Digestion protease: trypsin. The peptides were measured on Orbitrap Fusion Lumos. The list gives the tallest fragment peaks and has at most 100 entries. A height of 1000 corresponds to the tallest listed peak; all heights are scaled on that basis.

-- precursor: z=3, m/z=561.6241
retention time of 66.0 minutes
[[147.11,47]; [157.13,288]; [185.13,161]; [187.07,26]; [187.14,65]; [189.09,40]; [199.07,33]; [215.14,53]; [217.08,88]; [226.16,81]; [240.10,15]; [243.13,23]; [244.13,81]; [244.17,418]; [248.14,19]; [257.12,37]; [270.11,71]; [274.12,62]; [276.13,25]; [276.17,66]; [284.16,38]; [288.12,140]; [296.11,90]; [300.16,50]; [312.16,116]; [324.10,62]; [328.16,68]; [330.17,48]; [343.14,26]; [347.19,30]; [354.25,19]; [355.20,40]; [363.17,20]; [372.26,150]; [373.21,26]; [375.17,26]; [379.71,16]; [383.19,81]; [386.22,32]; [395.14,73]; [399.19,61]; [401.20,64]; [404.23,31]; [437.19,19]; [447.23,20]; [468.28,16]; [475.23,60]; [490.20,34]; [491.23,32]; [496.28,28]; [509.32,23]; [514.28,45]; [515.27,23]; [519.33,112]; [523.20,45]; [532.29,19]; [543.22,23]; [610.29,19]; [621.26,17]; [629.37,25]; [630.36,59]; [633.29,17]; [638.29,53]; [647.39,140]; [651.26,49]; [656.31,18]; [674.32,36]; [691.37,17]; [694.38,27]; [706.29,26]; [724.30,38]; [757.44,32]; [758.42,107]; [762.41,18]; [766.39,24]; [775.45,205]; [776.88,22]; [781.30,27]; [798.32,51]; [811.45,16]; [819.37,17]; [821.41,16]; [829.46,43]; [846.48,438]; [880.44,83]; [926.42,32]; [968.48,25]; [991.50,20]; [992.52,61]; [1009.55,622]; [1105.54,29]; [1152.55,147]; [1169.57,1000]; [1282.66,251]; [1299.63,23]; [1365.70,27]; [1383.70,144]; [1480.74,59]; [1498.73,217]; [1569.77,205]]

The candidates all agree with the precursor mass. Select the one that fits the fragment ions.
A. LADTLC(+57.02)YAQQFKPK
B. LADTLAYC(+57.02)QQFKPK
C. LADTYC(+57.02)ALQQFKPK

The peptide is LADTLC(+57.02)YAQQFKPK (A). Matched b and y ions by option: 17 for A, 15 for B and 14 for C.

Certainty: 0.99
Fragment annotation: 147.11 is y1, 157.13 is a2, 185.13 is b2, 187.07 is AD internal, 187.14 is TL-CO internal, 189.09 is DT-CO internal, 199.07 is DT-H2O internal, 215.14 is TL internal, 217.08 is DT internal, 226.16 is y2-H2O, 244.17 is y2, 248.14 is QF-CO internal, 257.12 is QQ internal, 270.11 is ADT-H2O internal, 274.12 is LC(+57.02) internal, 276.13 is QF internal, 276.17 is FK internal, 288.12 is ADT internal, 296.11 is C(+57.02)Y-CO internal, 300.16 is b3, 312.16 is DTL-H2O internal, 324.10 is C(+57.02)Y internal, 328.16 is AQQ internal, 330.17 is DTL internal, 354.25 is y3-H2O, 363.17 is YAQ internal, 372.26 is y3, 373.21 is a4, 375.17 is TLC(+57.02) internal, 379.71 is y6-NH3(2+), 383.19 is b4-H2O, 395.14 is C(+57.02)YA internal, 401.20 is b4, 404.23 is QFK internal, 437.19 is LC(+57.02)Y internal, 475.23 is AQQF internal, 490.20 is DTLC(+57.02) internal, 496.28 is b5-H2O, 519.33 is y4, 523.20 is C(+57.02)YAQ internal, 532.29 is QQFK internal, 630.36 is y5-NH3, 647.39 is y5, 656.31 is b6-H2O, 674.32 is b6, 758.42 is y6-NH3, 775.45 is y6, 776.88 is y13-NH3(2+), 819.37 is b7-H2O, 829.46 is y7-NH3, 846.48 is y7, 992.52 is y8-NH3, 1009.55 is y8, 1152.55 is y9-NH3, 1169.57 is y9, 1282.66 is y10, 1365.70 is y11-H2O, 1383.70 is y11, 1480.74 is y12-H2O, 1498.73 is y12, 1569.77 is y13